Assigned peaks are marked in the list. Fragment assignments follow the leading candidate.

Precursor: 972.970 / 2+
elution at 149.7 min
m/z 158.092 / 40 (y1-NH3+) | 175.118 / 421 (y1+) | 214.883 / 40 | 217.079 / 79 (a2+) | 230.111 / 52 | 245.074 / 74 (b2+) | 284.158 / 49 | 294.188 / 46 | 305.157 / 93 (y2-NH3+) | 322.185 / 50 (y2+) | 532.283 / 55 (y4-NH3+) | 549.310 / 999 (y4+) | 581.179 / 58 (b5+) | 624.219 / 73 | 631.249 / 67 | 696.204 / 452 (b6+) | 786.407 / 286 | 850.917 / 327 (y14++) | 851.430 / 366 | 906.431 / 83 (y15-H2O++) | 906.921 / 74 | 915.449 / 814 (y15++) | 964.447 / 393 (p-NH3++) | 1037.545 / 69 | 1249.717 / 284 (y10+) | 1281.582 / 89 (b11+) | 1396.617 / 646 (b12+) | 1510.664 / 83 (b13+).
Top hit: DEEGQDVLLFIDNIFR + a sodium ion in place of a proton (+21.982 Da) (site open) (fairly high)
Neutral mass: 1943.925 Da

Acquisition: The sample was digested using trypsin. The measurements were made on Q Exactive.